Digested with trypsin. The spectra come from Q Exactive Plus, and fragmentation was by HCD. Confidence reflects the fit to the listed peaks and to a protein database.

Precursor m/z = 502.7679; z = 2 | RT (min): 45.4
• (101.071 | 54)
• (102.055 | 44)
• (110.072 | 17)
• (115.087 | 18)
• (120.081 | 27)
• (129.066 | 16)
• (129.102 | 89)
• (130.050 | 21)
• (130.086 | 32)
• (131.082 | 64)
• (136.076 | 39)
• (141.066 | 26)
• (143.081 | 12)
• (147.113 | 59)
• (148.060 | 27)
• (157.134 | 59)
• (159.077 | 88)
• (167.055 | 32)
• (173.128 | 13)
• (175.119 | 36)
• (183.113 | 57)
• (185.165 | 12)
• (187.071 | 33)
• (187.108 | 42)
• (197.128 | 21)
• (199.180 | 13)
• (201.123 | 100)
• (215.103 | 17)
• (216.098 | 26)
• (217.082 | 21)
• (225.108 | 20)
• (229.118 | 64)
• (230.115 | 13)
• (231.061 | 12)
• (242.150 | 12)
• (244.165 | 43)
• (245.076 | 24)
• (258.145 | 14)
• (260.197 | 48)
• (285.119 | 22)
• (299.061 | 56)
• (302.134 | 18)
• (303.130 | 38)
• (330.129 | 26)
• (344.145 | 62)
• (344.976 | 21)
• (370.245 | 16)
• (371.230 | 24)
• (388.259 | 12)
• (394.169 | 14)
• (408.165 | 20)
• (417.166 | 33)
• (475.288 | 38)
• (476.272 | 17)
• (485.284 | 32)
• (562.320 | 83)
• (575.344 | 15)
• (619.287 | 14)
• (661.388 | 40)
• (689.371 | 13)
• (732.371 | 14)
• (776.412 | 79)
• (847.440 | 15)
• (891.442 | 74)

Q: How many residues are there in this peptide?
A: Number of residues: 9.

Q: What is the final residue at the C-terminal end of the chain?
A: Lysine, i.e. K.

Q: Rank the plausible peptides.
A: IDDVSSQLK
Reliability: 0.99

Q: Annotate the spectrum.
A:
Q immonium 101.071
y1-H2O 129.102
y1-NH3 130.086
y1 147.113
a2 201.123
b2 229.118
y2 260.197
int SSQ-H2O 285.119
int DVS 302.134
int SSQ 303.130
int DDV 330.129
b3 344.145
y3-H2O 370.245
y3-NH3 371.230
y3 388.259
y4 475.288
y5 562.320
y6 661.388
y7 776.412
y8 891.442

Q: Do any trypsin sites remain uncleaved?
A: No site was missed.

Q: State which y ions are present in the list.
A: y1, y2, y3, y4, y5, y6, y7 and y8.

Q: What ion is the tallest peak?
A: The m/z 201.123 peak is a2, meaning the first 2 residues (ID), charge 1+, minus CO.